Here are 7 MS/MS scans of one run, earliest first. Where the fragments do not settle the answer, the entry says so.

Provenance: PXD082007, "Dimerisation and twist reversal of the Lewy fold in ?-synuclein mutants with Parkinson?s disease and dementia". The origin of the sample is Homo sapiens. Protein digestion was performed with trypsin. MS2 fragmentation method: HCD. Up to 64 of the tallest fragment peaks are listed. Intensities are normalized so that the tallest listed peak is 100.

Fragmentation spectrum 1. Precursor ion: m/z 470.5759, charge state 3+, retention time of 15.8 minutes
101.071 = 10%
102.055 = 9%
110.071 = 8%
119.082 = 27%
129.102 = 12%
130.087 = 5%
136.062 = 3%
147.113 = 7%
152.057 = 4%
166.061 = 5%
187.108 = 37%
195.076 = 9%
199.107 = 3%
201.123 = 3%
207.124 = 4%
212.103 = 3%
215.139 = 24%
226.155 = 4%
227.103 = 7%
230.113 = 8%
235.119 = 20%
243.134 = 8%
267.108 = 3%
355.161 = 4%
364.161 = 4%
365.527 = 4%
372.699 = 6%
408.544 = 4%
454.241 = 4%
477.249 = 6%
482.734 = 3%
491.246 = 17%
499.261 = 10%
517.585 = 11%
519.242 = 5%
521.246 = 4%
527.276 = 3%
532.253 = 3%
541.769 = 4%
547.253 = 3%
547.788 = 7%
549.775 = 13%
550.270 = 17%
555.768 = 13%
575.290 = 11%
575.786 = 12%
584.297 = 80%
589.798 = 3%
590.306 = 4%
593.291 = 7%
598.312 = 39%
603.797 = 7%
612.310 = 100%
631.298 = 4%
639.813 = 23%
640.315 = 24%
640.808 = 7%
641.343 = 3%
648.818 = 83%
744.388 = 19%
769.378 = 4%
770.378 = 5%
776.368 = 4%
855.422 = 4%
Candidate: LENRQEARPEPA - almost certain
Chemical formula: C58H96N20O21 | Mass error: -0.0 ppm | Cleavages seen: 8 of 11 | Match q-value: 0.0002 | Termini: one end was not made by the enzyme
Labelled peaks: b10++ (612.31), y11++ (648.82), y10++ (584.30), y2 (187.11), y11-H2O++ isotope (640.32), a2 (215.14), y11-H2O++ (639.81), y10-NH3++ (575.79), y10-H2O++ (575.29), b8++ (499.26), immonium Q (101.07), immonium E (102.06), b2 (243.13), b9++ (547.79), b10-NH3++ (603.80), int PE (227.10), b6 (770.38), int EARP (454.24), y7 (769.38), int PE-CO (199.11), b5 (641.34), y9++ (527.28)

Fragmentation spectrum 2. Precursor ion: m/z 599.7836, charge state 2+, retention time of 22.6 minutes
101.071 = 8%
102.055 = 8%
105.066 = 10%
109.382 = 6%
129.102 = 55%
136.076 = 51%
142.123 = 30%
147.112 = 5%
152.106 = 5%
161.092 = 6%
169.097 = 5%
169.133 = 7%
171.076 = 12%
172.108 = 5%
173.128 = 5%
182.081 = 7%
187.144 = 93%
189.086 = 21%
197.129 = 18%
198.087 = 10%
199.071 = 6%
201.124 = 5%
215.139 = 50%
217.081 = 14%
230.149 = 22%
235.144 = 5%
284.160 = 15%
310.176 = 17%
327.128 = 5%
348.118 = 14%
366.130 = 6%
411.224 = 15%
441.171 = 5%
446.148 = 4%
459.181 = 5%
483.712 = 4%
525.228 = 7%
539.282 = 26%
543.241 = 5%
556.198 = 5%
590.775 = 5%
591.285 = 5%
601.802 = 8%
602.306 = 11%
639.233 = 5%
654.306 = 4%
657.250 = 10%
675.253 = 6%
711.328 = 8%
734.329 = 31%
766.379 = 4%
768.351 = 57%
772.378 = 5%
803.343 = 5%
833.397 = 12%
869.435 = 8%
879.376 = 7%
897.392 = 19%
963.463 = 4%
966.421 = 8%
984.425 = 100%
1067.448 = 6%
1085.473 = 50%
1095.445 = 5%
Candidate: ITSEGGDGATKY - almost certain
Chemical formula: C50H79N13O21 | Mass error: +1.1 ppm | Cleavages seen: 10 of 11 | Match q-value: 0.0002 | Termini: one end was not made by the enzyme
Labelled peaks: y10 (984.43), a2 (187.14), y8 (768.35), immonium Y (136.08), y11 (1085.47), b2 (215.14), y5 (539.28), int TK (230.15), int TS (189.09), y9 (897.39), b2-H2O (197.13), y2 (310.18), y3 (411.22), b3-H2O (284.16), int SE (217.08), int TS-H2O (171.08), immonium E (102.06), y7 (711.33), y10-H2O (966.42), y1 (182.08), y9-H2O (879.38), int SE-H2O (199.07), int TS-CO (161.09), y11++ (543.24), p-H2O++ (590.78), y10-H2O++ (483.71), y6 (654.31)

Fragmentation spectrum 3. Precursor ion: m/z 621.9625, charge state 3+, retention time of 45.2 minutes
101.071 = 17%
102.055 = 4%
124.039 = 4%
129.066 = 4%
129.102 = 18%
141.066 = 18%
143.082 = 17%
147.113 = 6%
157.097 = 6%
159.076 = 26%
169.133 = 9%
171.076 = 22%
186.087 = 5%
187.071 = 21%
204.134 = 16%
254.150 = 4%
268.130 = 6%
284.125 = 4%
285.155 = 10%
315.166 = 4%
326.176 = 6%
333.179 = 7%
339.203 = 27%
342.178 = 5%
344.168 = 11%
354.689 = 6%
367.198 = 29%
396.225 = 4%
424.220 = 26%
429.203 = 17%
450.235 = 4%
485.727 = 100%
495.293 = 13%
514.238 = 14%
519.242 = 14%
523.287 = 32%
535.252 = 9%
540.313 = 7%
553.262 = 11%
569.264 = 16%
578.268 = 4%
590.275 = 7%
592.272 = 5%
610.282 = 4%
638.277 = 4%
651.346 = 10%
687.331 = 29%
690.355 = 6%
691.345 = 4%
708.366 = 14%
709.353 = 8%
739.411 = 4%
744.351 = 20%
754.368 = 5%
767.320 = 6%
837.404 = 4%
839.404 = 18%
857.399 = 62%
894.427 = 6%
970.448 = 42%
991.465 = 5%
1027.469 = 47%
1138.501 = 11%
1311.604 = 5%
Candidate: GEP(+15.99)GPVGVQGP(+15.99)P(+15.99)GPAGEEGK - about even / GEPGP(+15.99)VGVQGP(+15.99)P(+15.99)GPAGEEGK - less likely
These differ only in where the modification sits.
Labelled peaks for the leading candidate: y10++ (485.73), y9 (857.40), y11 (1027.47), y10 (970.45), int P(+15.99)GPVGV (523.29), int P(+15.99)GPV (367.20), y7 (687.33), a2 (159.08), int P(+15.99)GPVG (424.22), int P(+15.99)G (171.08), b2 (187.07), y8 (744.35), y18++ (839.40), y1-H2O (129.10), y9++ (429.20), immonium Q (101.07), int P(+15.99)G-CO (143.08), y12-H2O++ (569.26), y2 (204.13), y5 (519.24), y11++ (514.24), y7++ (344.17), y12-NH3 (1138.50), b6 (553.26), int GVQ (285.16), b6-H2O (535.25), b8 (709.35), y3 (333.18), y6 (590.28), y1 (147.11), int VG (157.10), int P(+15.99)GP (268.13), b10 (894.43), int GVQG (342.18), y16++ (754.37), b7-H2O (592.27), int QG (186.09), b7 (610.28), int GPV (254.15), b8-H2O (691.35), b9 (837.40), immonium E (102.06), y3-H2O (315.17), y12++ (578.27), int GP(+15.99)P(+15.99) (284.13), int AG (129.07)

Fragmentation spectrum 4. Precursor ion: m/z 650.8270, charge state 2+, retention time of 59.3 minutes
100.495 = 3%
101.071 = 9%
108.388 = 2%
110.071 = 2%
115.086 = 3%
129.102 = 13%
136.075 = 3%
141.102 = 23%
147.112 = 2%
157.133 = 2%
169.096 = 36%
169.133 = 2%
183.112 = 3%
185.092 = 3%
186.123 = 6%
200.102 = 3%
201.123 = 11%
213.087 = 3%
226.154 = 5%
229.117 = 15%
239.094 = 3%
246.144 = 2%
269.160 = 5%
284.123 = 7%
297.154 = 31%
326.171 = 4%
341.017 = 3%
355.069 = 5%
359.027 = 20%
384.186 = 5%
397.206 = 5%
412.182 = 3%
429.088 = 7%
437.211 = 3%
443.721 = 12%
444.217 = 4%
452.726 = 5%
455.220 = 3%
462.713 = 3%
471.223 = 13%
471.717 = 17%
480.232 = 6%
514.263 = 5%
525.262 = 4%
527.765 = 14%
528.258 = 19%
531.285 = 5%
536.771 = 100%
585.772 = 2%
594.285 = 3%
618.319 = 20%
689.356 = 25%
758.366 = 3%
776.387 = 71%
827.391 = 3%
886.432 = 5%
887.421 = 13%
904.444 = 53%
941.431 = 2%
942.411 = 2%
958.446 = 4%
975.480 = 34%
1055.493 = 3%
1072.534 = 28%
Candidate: LDPAQSASRENL - almost certain
Chemical formula: C53H89N17O21 | Mass error: -1.9 ppm | Cleavages seen: 9 of 11 | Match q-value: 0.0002 | Termini: one end was not made by the enzyme
Labelled peaks: y10++ (536.77), y7 (776.39), y8 (904.44), int PA (169.10), y9 (975.48), int PAQ (297.15), y10 (1072.53), y6 (689.36), int PA-CO (141.10), y5 (618.32), b10++ (528.26), b2 (229.12), y10-H2O++ (527.77), y8-NH3 (887.42), y8-H2O++ (443.72), a2 (201.12), immonium Q (101.07), int DPA (284.12), b4 (397.21), y4-NH3 (514.26), y8++ (452.73), y8-H2O (886.43), int PAQS (384.19), y4 (531.29), b5 (525.26), b3 (326.17), y9-NH3 (958.45), y8-NH3++ (444.22), int DPAQ (412.18), b9-NH3++ (455.22), y11++ (594.29), int DP-CO (185.09), int DP (213.09), int AQ (200.10), y2 (246.14), y11-NH3++ (585.77)

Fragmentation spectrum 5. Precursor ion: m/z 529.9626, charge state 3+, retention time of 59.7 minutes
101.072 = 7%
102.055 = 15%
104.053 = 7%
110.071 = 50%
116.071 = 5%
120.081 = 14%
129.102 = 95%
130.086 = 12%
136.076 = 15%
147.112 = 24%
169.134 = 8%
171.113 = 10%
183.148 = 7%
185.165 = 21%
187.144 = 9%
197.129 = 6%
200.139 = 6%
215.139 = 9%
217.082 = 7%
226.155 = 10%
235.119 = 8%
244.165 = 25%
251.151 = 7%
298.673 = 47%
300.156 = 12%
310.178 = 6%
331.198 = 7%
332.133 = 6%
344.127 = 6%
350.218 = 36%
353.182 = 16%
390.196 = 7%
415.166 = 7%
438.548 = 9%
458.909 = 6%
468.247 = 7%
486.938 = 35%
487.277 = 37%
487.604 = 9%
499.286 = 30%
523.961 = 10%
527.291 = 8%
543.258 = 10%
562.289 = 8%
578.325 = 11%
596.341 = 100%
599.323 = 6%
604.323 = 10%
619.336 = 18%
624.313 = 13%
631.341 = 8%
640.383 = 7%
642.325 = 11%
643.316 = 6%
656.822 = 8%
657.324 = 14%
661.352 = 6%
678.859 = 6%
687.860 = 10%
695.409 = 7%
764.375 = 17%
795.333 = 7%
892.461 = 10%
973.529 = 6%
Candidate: VLHPDMAKVPPASPK as its M+1 isotope - almost certain
Chemical formula: C72H119N19O19S | Cleavages seen: 9 of 14 | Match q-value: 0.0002
Labelled peaks: y6 (596.34), y1-H2O (129.10), immonium H (110.07), y6++ (298.67), b3 (350.22), y5 (499.29), y2 (244.17), y1 (147.11), a2 (185.17), y12++ (619.34), b7 (764.38), int PPAS (353.18), y1-NH3 (130.09), y6-H2O (578.33), int PDMAKV (642.33), b8 (892.46), y13++ (687.86), y2-H2O (226.16), int PDMAK (543.26), int VP-CO (169.13), int HP (235.12), int PDMA (415.17), immonium M (104.05), y7 (695.41), int LH (251.15), y3 (331.20), int AK (200.14), y13+++ (458.91), int VP (197.13), y13-H2O++ (678.86), int PDM (344.13), b9-H2O (973.53)

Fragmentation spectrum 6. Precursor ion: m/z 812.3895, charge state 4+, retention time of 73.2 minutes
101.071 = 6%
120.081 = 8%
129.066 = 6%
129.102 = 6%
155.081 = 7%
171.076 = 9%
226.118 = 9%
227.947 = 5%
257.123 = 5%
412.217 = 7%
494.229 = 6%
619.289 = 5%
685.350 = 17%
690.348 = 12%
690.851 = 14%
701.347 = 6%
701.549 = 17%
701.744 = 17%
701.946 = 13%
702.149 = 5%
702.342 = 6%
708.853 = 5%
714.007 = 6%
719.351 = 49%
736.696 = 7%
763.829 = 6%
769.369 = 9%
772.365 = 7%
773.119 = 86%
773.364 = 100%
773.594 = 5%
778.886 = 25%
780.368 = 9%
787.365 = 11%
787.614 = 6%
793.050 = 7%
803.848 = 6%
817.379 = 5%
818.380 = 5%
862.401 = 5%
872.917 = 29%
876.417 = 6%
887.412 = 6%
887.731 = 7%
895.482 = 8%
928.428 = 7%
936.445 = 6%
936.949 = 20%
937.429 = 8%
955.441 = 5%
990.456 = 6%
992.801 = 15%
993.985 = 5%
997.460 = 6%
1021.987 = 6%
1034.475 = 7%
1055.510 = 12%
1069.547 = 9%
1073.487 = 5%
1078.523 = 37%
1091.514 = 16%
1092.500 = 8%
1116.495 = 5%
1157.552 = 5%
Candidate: GAAGPP(+15.99)GPP(+15.99)GAAGTP(+15.99)GLQGMP(+15.99)GERGGLGSP(+15.99)GP(+15.99)KGDK - less likely
Labelled peaks: b10-H2O (773.36), y22+++ (719.35), y22++ (1078.52), y18++ (872.92), y16++ (778.89), y19++ (936.95), y14-NH3++ (685.35), b14 (1091.51), int AGP (226.12), int P(+15.99)G (171.08), int P(+15.99)GLQ (412.22), y19-NH3++ (928.43), int GP (155.08), y21++ (1021.99), y1-H2O (129.10), a2 (101.07), b13 (990.46), b2 (129.07), b11 (862.40), y24++ (1157.55), b24++ (1073.49), b4 (257.12)

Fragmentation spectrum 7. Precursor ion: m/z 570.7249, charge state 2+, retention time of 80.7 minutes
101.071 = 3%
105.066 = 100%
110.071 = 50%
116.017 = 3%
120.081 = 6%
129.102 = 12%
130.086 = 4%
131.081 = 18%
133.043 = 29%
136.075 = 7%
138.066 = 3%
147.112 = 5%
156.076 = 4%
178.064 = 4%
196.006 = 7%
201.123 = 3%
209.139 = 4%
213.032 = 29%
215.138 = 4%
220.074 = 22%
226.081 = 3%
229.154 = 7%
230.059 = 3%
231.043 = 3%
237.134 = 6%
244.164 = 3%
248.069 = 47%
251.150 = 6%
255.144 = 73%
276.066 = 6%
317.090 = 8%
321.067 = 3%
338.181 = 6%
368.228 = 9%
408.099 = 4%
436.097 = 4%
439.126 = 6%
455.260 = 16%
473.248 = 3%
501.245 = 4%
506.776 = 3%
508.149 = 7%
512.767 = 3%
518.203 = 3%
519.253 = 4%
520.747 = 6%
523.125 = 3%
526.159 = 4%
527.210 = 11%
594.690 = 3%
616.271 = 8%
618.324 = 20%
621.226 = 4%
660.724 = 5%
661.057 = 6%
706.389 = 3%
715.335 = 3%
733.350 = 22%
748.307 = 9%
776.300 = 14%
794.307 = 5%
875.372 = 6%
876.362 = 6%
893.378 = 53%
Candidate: SC(+57.02)C(+57.02)DYSLHV - almost certain
Chemical formula: C46H69N13O17S2 | Mass error: -2.0 ppm | Cleavages seen: 7 of 8 | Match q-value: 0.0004 | Termini: one end was not made by the enzyme
Labelled peaks: y2 (255.14), y7 (893.38), immonium H (110.07), b2 (248.07), immonium C(cam) (133.04), y6 (733.35), a2 (220.07), y5 (618.32), y4 (455.26), y8++ (527.21), y3 (368.23), immonium Y (136.08), int C(+57.02)D (276.07), int C(+57.02)DY (439.13), y2-H2O (237.13), int SLH (338.18), int LH (251.15), y7-H2O (875.37), int C(+57.02)DYS (526.16), int C(+57.02)C(+57.02)D (436.10), int YSLH (501.25), b3 (408.10), b2-H2O (230.06), b4 (523.13), y8-H2O++ (518.20), int SL (201.12), y6-H2O (715.34), int C(+57.02)C(+57.02) (321.07)